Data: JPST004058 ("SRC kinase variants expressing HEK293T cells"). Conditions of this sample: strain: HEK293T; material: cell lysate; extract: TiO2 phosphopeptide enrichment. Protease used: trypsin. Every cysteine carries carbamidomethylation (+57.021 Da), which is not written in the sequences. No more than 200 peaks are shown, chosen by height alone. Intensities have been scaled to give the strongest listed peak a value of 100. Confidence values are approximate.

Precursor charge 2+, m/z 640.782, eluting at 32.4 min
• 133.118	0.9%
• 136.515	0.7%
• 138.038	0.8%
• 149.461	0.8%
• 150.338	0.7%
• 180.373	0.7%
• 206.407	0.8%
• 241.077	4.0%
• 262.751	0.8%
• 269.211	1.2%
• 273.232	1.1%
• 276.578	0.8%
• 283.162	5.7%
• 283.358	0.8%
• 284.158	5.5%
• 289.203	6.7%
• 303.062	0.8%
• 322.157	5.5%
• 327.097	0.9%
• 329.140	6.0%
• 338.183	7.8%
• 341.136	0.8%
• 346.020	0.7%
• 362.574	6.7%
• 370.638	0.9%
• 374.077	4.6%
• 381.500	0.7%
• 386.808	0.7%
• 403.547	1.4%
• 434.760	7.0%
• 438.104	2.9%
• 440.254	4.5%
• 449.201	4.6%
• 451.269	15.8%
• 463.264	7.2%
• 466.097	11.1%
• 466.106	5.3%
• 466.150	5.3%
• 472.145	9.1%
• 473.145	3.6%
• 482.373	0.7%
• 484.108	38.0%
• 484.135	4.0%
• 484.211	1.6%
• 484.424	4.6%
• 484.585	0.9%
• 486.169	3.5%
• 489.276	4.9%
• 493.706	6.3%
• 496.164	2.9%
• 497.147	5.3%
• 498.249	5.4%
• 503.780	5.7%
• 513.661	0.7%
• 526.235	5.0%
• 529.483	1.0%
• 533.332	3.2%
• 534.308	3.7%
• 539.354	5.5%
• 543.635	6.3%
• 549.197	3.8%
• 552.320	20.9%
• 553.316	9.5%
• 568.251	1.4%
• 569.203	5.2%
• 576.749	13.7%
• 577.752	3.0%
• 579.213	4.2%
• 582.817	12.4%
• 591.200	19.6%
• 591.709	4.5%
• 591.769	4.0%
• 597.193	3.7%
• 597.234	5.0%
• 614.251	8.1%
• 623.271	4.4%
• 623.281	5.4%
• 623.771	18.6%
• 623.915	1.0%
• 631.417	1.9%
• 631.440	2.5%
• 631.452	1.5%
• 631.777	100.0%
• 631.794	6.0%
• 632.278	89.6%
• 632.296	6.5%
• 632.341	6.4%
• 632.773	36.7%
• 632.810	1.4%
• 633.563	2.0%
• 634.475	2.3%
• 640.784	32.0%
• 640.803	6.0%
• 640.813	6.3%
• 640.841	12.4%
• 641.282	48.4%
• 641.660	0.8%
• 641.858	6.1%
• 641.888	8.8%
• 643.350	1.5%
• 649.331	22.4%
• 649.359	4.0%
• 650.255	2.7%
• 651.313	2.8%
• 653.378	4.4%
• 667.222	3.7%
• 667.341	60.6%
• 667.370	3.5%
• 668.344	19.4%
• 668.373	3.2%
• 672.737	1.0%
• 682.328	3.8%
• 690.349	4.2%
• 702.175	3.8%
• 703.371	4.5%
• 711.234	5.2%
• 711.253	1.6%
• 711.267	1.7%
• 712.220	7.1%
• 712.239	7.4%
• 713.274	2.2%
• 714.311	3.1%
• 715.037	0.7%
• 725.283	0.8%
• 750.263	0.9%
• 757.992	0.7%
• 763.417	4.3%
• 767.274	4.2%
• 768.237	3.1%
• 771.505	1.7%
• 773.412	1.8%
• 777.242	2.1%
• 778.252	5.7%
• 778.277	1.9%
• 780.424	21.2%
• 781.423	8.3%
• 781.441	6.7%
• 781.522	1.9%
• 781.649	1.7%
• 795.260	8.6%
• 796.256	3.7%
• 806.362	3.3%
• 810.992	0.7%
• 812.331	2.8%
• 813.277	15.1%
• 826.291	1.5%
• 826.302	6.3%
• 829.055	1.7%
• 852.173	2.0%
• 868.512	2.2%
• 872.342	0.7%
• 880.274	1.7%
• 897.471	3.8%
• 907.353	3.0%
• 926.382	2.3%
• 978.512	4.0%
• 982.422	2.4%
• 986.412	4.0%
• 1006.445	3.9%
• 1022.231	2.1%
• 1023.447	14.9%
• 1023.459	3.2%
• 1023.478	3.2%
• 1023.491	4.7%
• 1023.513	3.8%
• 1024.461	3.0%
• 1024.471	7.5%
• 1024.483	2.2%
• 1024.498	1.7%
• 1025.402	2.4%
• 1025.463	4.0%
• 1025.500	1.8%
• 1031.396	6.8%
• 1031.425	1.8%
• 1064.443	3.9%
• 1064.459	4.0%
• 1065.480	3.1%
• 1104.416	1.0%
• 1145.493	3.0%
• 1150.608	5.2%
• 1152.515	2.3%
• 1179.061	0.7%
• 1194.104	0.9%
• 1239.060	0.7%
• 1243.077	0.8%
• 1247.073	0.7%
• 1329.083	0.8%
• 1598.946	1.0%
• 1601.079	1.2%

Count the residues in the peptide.
The peptide has 9 residues.

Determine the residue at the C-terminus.
R, that is, arginine.

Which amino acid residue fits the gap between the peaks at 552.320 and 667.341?
A difference of 115.021 is observed; it matches aspartate (D), residue mass 115.027.

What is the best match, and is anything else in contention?
- QEY(+79.97)LDTLYR (99%)

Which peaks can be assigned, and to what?
338.183 -> y2, 451.269 -> y3, 552.320 -> y4, 667.341 -> y5, 780.424 -> y6, 1023.459 -> y7, 1152.515 -> y8, 576.749 -> y8^2, 534.308 -> y4-H2O, 649.331 -> y5-H2O, 1006.445 -> y7-NH3, 241.077 -> b2-NH3, 484.108 -> b3-NH3, 597.193 -> b4-NH3, 711.234 -> b5-H2O, 712.220 -> b5-NH3, 813.277 -> b6-NH3, 631.777 -> precursor-H2O^2, 640.784 -> precursor^2, 472.145 -> internal Y(+79.97)LD, 473.145 -> internal Y(+79.97)LD M+1, 632.278 -> precursor-H2O^2 M+1, 668.344 -> y5 M+1, 781.423 -> y6 M+1

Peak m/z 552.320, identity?
Ion: y4. m/z: 552.320. Corresponds to the last 4 residues (TLYR), charge 1+.

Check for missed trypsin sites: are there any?
No site was missed.

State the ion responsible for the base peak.
m/z 631.777 is due to precursor-H2O^2, that is, the whole peptide after loss of water.

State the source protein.
Eukaryotic translation initiation factor 3 subunit E (EIF3E, P60228), residues 125 to 133.